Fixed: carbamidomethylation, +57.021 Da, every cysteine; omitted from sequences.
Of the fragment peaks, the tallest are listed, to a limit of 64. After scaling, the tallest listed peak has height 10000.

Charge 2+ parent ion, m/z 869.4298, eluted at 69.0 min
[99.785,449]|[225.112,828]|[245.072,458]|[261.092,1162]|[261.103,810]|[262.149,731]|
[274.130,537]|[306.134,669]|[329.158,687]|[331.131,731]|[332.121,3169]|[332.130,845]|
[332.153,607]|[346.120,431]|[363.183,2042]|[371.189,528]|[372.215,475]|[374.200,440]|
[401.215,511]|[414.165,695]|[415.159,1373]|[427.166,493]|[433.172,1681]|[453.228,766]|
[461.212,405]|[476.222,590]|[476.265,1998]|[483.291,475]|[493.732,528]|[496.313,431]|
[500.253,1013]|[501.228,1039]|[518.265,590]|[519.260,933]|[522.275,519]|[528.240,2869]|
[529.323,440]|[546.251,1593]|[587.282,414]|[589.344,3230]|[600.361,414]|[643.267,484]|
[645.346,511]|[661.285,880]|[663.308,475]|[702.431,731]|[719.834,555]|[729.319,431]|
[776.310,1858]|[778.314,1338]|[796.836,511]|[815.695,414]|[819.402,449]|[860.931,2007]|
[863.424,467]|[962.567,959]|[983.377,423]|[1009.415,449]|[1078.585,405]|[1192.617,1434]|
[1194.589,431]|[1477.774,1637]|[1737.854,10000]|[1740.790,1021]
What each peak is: 363.183 is y3; 476.265 is y4; 589.344 is y5; 702.431 is y6; 962.567 is y8; 1192.617 is y10; 1477.774 is y13; 261.092 is b2; 332.130 is b3; 433.172 is b4; 546.251 is b5; 661.285 is b6; 776.310 is b7; 415.159 is b4-H2O; 528.240 is b5-H2O; 643.267 is b6-H2O; 518.265 is a5; 860.931 is precursor-NH3(2+); 1737.854 is precursor
Best hit: MEATLDDPYILITDK (confidence 99%)
Mods: none; Elemental formula: C77H124N16O27S; Calculated monoisotopic mass: 1736.8543 Da; Mass error: -5.3 ppm; Matched intensity: 56%; Bonds covered: 10 of 14; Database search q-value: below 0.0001; Order taken from the database: M1-E2, P8-Y9, T13-K15

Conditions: Digestion enzyme: trypsin.